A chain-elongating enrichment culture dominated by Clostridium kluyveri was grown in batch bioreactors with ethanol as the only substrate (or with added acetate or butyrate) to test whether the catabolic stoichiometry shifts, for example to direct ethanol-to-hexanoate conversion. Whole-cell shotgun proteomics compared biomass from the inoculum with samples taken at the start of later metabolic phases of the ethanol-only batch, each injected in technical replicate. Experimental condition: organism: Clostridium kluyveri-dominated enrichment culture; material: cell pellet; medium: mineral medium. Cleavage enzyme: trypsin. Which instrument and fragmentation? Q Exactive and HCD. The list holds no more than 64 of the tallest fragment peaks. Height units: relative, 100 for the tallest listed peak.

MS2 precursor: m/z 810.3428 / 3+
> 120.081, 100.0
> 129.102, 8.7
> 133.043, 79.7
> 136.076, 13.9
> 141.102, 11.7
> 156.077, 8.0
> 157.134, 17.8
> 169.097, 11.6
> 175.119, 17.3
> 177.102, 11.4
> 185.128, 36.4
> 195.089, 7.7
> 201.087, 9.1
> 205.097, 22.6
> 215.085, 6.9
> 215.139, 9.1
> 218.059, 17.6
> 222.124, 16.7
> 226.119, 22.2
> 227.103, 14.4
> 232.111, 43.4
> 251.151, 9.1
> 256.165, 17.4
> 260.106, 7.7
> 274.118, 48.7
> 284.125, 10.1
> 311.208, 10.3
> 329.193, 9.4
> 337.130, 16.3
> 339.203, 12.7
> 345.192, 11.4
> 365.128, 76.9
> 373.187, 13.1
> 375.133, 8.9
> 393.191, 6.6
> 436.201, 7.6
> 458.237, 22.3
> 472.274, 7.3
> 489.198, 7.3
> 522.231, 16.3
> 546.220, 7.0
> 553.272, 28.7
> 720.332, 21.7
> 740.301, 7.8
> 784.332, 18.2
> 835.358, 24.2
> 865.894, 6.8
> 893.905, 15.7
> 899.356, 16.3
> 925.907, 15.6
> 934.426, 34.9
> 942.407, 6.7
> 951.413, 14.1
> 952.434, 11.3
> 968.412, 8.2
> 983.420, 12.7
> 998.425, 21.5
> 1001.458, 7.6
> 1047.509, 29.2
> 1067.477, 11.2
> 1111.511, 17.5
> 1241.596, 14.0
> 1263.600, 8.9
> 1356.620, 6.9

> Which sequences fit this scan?
FGC(cam)VDGPEFDGHLVDFDEAM(ox)R (confidence 99%)

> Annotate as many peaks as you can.
120.081 → imm(F)
133.043 → imm(C(cam))
175.119 → y1
177.102 → a2
205.097 → b2
284.125 → internal-GPE
329.193 → y3-CH4SO
337.130 → a3
365.128 → b3
375.133 → internal-C(cam)VD
393.191 → y3
458.237 → y4-CH4SO
489.198 → internal-PEFD
522.231 → y4
546.220 → internal-PEFDG
720.332 → y6-CH4SO
784.332 → y6
835.358 → y7-CH4SO
893.905 → y16-CH4SO(2+)
899.356 → y7
925.907 → y16(2+)
934.426 → y8-CH4SO
951.413 → y17-CH4SO(2+)
983.420 → y17(2+)
998.425 → y8
1047.509 → y9-CH4SO
1111.511 → y9
1241.596 → y11-CH4SO
1356.620 → y12-CH4SO

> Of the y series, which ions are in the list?
y1, y3, y4, y6, y7, y8, y9, y16 and y17.

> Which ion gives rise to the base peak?
For m/z 120.081, the assignment is imm(F): the immonium ion of phenylalanine.

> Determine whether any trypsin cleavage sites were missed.
There are none.